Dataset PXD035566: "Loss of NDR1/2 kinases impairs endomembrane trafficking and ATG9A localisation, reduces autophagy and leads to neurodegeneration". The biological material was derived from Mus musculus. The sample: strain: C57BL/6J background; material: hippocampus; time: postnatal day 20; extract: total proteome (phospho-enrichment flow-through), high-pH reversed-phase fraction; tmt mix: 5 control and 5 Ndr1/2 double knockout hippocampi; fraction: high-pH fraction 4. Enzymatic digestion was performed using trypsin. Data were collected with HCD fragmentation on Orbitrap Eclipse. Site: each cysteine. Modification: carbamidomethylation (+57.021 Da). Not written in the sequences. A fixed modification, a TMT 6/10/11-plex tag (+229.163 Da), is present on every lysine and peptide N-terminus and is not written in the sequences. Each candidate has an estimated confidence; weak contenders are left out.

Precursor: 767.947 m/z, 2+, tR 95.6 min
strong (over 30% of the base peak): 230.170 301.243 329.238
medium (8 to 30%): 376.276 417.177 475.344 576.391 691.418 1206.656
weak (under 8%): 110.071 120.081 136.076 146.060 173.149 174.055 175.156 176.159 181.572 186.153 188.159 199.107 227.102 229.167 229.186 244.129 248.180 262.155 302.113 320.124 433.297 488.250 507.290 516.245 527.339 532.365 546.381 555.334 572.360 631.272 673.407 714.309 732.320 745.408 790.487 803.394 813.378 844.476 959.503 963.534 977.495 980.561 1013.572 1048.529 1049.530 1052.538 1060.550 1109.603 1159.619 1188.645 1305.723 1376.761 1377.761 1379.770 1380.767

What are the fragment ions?
376.276 is y(1) | 475.344 is y(2) | 576.391 is y(3) | 691.418 is y(4) | 790.487 is y(5) | 980.561 is y(6) | 1109.603 is y(7) | 1206.656 is y(8) | 329.238 is b(1) | 555.334 is b(3) | 745.408 is b(4) | 844.476 is b(5) | 959.503 is b(6) | 1060.550 is b(7) | 1159.619 is b(8) | 673.407 is y(4)-18 | 963.534 is y(6)-17 | 1188.645 is y(8)-18 | 301.243 is a(1) | 527.339 is a(3) | 199.107 is int PE-28 | 227.102 is int PE | 302.113 is int EW(kyn)-18 | 320.124 is int EW(kyn) | 417.177 is int PEW(kyn) | 516.245 is int PEW(kyn)V | 631.272 is int PEW(kyn)VD | 732.320 is int PEW(kyn)VDT | 230.170 is tag ion

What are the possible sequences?
* VPEW(kyn)VDTVK, 90%

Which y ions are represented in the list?
y1, y2, y3, y4, y5, y6, y7 and y8.

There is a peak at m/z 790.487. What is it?
m/z 790.487 is labelled y(5), which refers to the last 5 residues (VDTVK), charge 1+.

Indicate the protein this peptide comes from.
Small ribosomal subunit protein eS19 (Rps19, Q9CZX8), residues 30 to 38.

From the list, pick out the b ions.
b1, b3, b4, b5, b6, b7 and b8.